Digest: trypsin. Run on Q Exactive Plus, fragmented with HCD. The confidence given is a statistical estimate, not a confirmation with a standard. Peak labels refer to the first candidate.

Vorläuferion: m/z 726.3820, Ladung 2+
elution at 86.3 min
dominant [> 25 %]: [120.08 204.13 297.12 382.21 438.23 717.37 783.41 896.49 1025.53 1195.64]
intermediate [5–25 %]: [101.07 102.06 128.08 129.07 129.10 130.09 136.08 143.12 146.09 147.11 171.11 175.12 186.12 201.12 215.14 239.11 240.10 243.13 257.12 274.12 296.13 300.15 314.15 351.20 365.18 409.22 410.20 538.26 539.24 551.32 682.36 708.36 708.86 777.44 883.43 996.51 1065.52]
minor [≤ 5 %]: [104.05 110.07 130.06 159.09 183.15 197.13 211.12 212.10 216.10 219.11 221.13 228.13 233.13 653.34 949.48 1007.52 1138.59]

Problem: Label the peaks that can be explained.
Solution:
- 717.37: p-H2O^2
- 783.41: y7
- 297.12: b3-NH3
- 1025.53: y9
- 120.08: immonium F
- 896.49: y8
- 438.23: y4
- 1195.64: y11
- 204.13: y2
- 129.10: y1-H2O
- 240.10: b2-NH3
- 351.20: y3
- 147.11: y1
- 410.20: b4-NH3
- 551.32: y5
- 539.24: b5-NH3
- 243.13: int(LE)
- 239.11: b2-H2O
- 682.36: y6
- 101.07: a1
- 215.14: int(IT)
- 143.12: int(GL-CO)
- 257.12: b2
- 130.09: y1-NH3
- 171.11: int(GL)
- 102.06: immonium E
- 186.12: y2-H2O
- 300.15: int(GLE)
- 883.43: b8-H2O
- 538.26: b5-H2O
- 996.51: b9-H2O
- 201.12: int(LS)
- 296.13: b3-H2O
- 409.22: b4-H2O
- 314.15: b3
- 653.34: y12-H2O^2
- 104.05: immonium M
- 1007.52: y9-H2O
- 197.13: int(IT-H2O)

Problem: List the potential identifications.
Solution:
#1 QQGLEITMLSFGK - 0.99

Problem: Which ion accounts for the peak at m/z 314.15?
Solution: The ion b3 gives the peak at m/z 314.15; it corresponds to the first 3 residues (QQG), charge 1+.

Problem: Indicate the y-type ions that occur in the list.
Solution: y1, y2, y3, y4, y5, y6, y7, y8, y9 and y11.